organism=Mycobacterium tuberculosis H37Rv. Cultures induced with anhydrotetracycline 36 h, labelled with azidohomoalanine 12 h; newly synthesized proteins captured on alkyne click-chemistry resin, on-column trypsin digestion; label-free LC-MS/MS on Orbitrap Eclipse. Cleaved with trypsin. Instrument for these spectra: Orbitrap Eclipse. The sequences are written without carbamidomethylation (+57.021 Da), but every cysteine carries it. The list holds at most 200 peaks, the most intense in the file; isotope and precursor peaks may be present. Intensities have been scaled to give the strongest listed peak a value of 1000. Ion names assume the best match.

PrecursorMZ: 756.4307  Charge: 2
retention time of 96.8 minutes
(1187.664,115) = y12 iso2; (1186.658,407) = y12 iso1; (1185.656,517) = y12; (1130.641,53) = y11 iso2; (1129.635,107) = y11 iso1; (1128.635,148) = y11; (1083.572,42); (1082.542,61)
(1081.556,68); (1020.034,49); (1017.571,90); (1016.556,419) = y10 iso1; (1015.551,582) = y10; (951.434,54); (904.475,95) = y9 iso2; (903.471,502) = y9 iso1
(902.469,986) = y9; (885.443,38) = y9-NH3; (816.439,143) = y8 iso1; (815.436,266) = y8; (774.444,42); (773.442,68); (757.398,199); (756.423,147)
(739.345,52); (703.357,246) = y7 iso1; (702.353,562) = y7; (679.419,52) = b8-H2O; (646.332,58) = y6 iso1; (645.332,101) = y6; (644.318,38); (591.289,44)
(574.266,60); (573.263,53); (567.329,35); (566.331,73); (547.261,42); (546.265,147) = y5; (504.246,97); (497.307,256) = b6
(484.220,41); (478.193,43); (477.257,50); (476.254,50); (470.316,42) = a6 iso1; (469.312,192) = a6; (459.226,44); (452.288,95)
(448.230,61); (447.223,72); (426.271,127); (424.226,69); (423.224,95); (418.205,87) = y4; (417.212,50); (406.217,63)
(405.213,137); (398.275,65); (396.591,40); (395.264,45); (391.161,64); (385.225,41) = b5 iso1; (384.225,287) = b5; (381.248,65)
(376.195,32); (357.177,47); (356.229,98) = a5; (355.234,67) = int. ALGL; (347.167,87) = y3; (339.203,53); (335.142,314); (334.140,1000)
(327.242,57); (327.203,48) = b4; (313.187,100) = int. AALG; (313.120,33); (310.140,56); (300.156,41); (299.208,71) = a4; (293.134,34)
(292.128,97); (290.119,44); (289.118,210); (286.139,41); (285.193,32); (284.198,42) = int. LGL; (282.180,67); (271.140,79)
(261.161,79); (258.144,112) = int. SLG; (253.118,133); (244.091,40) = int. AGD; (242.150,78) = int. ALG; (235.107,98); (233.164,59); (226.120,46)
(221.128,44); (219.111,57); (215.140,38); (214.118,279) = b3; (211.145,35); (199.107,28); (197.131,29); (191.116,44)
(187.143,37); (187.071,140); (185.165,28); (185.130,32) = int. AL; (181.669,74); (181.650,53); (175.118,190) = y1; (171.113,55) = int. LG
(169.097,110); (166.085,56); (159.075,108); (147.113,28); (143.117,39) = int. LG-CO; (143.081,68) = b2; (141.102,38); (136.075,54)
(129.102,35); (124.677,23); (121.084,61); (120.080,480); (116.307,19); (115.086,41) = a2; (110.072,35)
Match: AAALGLISLGVQAGDR [very high]
Mods: none
Formula: C65H114N20O21
Precursor error: +0.1 ppm
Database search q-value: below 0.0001
Protein: Long-chain-fatty-acid--CoA ligase FadD15 (fadD15, O53521)
Residues: 57-72
Neutral mass: 1510.847 Da
Order taken from the database: G14-D15